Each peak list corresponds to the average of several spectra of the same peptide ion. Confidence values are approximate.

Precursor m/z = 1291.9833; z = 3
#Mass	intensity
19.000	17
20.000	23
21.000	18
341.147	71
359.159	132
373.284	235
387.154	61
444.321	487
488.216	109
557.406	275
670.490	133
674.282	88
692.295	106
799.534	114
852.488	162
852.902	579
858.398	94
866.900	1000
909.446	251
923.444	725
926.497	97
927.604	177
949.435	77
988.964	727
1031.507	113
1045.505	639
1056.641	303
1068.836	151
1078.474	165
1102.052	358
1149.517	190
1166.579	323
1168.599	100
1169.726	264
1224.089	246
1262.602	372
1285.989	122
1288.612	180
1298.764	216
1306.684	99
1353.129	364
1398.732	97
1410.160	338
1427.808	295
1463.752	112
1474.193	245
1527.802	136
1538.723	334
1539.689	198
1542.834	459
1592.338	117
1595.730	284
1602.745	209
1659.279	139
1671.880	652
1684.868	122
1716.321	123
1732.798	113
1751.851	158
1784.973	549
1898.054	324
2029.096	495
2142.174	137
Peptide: AGETFGEEKEAIFEGHIMLLEDEELEQEIIALIK - confident, 99%
Modifications: none | Elemental formula: C173H273N39O59S | Calculated mass: 3872.9282 Da | Intensity explained: 82% | Bond coverage: 25 of 33 | Protein: Phosphoenolpyruvate-protein phosphotransferase (ptsI, P08839) | Residues: 61-94 | Organism: Escherichia coli | Residues the ladder does not order: A1-T4, G6-E7, E8-K9, F13-E14, L32-K34
Peak identities:
m/z 341.147: b4-H2O
m/z 359.159: b4
m/z 373.284: y3
m/z 387.154: internal EQE
m/z 444.321: y4
m/z 488.216: b5-H2O
m/z 557.406: y5
m/z 670.490: y6
m/z 674.282: b7-H2O
m/z 692.295: b7
m/z 799.534: y7
m/z 858.398: b16-NH3^2
m/z 866.900: b16^2
m/z 923.444: b17^2
m/z 927.604: y8
m/z 949.435: b9
m/z 988.964: b18^2
m/z 1045.505: b19^2
m/z 1056.641: y9
m/z 1078.474: b10
m/z 1102.052: b20^2
m/z 1149.517: b11
m/z 1166.579: b21^2
m/z 1169.726: y10
m/z 1224.089: b22^2
m/z 1262.602: b12
m/z 1285.989: parent-H2O^3
m/z 1288.612: b23^2
m/z 1298.764: y11
m/z 1306.684: y22^2
m/z 1353.129: b24^2
m/z 1427.808: y12
m/z 1474.193: b26^2
m/z 1538.723: b14
m/z 1542.834: y13
m/z 1595.730: b15
m/z 1602.745: b28^2
m/z 1659.279: b29^2
m/z 1671.880: y14
m/z 1684.868: y29^2
m/z 1732.798: b16
m/z 1784.973: y15
m/z 1898.054: y16
m/z 2029.096: y17
m/z 2142.174: y18

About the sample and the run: Derived from Escherichia coli. Fragmented using HCD.